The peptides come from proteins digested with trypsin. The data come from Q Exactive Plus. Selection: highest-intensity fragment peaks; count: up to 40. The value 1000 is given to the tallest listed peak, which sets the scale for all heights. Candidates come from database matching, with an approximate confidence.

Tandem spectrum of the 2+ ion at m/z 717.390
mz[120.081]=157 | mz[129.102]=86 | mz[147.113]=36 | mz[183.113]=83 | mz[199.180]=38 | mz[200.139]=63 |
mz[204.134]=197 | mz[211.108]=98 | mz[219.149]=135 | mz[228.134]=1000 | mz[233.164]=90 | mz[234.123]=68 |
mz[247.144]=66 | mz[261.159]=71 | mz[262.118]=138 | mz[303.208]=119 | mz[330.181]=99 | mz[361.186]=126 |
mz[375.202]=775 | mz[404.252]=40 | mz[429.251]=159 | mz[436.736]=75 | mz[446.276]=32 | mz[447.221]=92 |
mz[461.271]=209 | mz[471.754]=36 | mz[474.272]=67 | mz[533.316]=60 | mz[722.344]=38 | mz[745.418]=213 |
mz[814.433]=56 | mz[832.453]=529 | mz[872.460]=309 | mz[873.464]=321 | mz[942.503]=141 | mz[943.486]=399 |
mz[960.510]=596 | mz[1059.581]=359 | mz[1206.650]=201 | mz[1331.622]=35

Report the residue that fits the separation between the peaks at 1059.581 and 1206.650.
The residue matching the gap of 147.069 is phenylalanine (F), residue mass 147.068.

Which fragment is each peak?
147.113,y1
204.134,y2
404.252,y4
461.271,y5
745.418,y8
832.453,y9
960.510,y10
1059.581,y11
1206.650,y12
228.134,b2
375.202,b3
474.272,b4
129.102,y1-H2O
814.433,y9-H2O
942.503,y10-H2O
943.486,y10-NH3
471.754,y10-H2O++
211.108,b2-NH3
200.139,a2
446.276,a4
219.149,int. FV-CO
234.123,int. NF-CO
247.144,int. FV
262.118,int. NF
361.186,int. NFV
120.081,immonium F

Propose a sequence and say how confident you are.
INFVQSGNLGTVGK, probability 0.99

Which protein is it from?
DZF domain-containing protein (NEZAVI_LOCUS14998, A0A9P0HT64), residues 384 to 397.

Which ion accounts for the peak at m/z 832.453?
m/z 832.453 corresponds to y9, i.e. the last 9 residues (SGNLGTVGK), charge 1+.